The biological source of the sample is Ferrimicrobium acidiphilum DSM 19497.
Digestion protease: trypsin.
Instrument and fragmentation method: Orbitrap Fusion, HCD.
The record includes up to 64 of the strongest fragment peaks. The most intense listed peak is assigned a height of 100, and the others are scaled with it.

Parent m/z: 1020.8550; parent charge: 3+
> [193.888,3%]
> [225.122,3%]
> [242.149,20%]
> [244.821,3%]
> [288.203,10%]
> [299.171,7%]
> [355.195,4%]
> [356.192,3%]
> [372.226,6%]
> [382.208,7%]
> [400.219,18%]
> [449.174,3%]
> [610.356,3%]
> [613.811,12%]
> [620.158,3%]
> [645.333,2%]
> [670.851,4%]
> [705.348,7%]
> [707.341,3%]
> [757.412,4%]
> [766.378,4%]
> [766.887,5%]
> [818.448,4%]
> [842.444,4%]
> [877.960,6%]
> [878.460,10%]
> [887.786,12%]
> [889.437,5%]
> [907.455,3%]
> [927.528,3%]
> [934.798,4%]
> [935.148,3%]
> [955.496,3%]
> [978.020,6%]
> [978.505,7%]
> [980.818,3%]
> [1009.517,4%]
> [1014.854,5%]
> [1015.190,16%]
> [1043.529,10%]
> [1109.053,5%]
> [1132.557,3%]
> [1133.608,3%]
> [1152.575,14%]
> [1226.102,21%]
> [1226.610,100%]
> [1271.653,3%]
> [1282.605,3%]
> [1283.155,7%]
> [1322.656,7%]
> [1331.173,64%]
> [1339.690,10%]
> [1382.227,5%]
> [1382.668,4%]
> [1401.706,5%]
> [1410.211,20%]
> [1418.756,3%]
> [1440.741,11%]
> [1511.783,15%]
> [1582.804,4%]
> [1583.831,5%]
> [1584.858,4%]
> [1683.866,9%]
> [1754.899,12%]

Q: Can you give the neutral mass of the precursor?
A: Take the m/z, subtract 1.00728, multiply what remains by 3, and you get 3059.543 Da.

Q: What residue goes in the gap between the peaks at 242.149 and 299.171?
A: The gap is 57.022, which matches glycine (G), residue mass 57.021.

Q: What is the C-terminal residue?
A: That is arginine (R).

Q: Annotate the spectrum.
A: y2 (288.203); y6 (705.348); y7 (818.448); y8 (955.496); y11 (1226.610); y11++ (613.811); y12 (1339.690); y13 (1440.741); y14 (1511.783); y15 (1582.804); y16 (1683.866); y16++ (842.444); y17 (1754.899); y17++ (877.960); y19++ (978.020); y20++ (1043.529); y21++ (1109.053); y22++ (1152.575); y23++ (1226.102); y25++ (1331.173); y27++ (1410.211); b2 (242.149); b3 (299.171); b4 (400.219); b6 (610.356); b7 (757.412); y12-NH3 (1322.656); y27-NH3++ (1401.706); b2-NH3 (225.122); b4-H2O (382.208); a4 (372.226); p-H2O+++ (1014.854); p-NH3+++ (1015.190); y17++ M+1 (878.460)

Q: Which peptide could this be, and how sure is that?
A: LQGTPIFSMMTVATAATLPSSHISQSDLR, high, 99%

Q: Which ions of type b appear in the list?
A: b2, b3, b4, b6 and b7.